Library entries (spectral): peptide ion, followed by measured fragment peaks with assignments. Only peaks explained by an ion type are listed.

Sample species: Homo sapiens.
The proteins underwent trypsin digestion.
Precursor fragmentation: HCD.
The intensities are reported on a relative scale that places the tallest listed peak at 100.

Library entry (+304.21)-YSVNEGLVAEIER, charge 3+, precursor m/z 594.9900
136.076; 18 "imm(Y)"
143.118; 12 "int GL-28"
158.092; 9 "y(1)-17"
171.113; 12 "int GL"
175.119; 71 "y(1)"
226.082; 11 "int NE-18"
244.092; 21 "int NE"
287.134; 10 "y(2)-17"
300.155; 12 "int EGL"
305.215; 19 "cleaved tag"
417.245; 20 "y(3)"
440.283; 12 "a(1)"
468.279; 49 "b(1)"
537.301; 28 "b(2)-18"
546.287; 23 "y(4)"
555.312; 62 "b(2)"
617.324; 100 "y(5)"
626.385; 11 "a(3)"
636.370; 13 "b(3)-18"
654.380; 50 "b(3)"
716.392; 89 "y(6)"
768.422; 36 "b(4)"
829.476; 16 "y(7)"
886.497; 38 "y(8)"
897.463; 9 "b(5)"
937.461; 14 "b(6)-17"
954.485; 51 "b(6)"
1015.542; 10 "y(9)"
ID confidence: high

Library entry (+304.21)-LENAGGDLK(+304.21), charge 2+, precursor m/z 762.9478
305.215; 46 "cleaved tag"
390.304; 33 "a(1)"
418.299; 62 "b(1)"
451.321; 65 "y(1)"
519.347; 8 "a(2)"
547.342; 50 "b(2)"
564.405; 75 "y(2)"
633.389; 9 "a(3)"
661.383; 46 "b(3)"
679.432; 13 "y(3)"
704.431; 14 "a(4)"
732.421; 40 "b(4)"
736.451; 18 "y(4)"
754.438; 17 "parent-17^2"
789.442; 19 "b(5)"
793.474; 49 "y(5)"
846.462; 11 "b(6)"
864.511; 30 "y(6)"
943.483; 4 "b(7)-18"
944.469; 9 "b(7)-17"
961.491; 100 "b(7)"
978.554; 31 "y(7)"
1046.580; 5 "a(8)"
1074.575; 26 "b(8)"
1089.586; 7 "y(8)-18"
1107.597; 28 "y(8)"
ID confidence: high

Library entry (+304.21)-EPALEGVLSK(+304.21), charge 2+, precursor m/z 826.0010
305.215; 21 "cleaved tag"
406.264; 14 "a(1)"
434.258; 55 "b(1)"
451.321; 100 "y(1)"
538.352; 19 "y(2)"
602.348; 11 "b(3)"
651.439; 17 "y(3)"
715.431; 10 "b(4)"
807.526; 14 "y(5)"
844.477; 9 "b(5)"
936.568; 9 "y(6)"
1000.560; 10 "b(7)"
1217.742; 25 "y(9)"
ID confidence: high